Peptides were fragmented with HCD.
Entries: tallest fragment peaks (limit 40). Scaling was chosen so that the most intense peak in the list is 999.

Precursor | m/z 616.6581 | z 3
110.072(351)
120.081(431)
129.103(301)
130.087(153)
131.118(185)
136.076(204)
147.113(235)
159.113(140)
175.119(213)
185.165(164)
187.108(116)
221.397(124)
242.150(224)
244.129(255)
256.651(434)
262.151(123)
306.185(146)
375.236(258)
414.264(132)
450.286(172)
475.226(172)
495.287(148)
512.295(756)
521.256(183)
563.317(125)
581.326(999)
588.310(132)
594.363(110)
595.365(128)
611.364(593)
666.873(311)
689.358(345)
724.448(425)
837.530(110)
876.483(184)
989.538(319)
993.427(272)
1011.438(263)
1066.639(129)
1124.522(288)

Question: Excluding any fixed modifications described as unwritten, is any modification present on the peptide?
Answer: None to report.

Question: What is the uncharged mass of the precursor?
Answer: 1846.952 Da, where the mass equals 3 times (m/z − 1.00728).

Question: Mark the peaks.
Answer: {"y(1) +R": 175.119, "y(2) +S": 262.151, "y(3) +L": 375.236, "y(4) +H": 512.295, "y(4) 2+": 256.651, "y(5) +V": 611.364, "y(5) 2+": 306.185, "y(6) +L": 724.448, "y(7) +I": 837.530, "y(10) +ASA": 1066.639, "y(12) 2+ +HE": 666.873, "b(10)": 1011.438, "b(11) +I": 1124.522, "b(10)-H2O": 993.427, "imm. H": 110.072}

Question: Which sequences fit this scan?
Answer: {"DGTEIHEASAILVHLSR": "99%"}

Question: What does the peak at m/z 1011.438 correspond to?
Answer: The signal at m/z 1011.438 corresponds to b(10), namely the first 10 residues (DGTEIHEASA), charge 1+.

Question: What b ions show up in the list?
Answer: b10 and b11.

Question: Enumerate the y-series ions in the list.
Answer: y1, y2, y3, y4, y5, y6, y7, y10 and y12.

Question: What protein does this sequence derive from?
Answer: Glutamine amidotransferase-like class 1 domain-containing protein 3, mitochondrial (GATD3, P0DPI2), residues 56 to 72.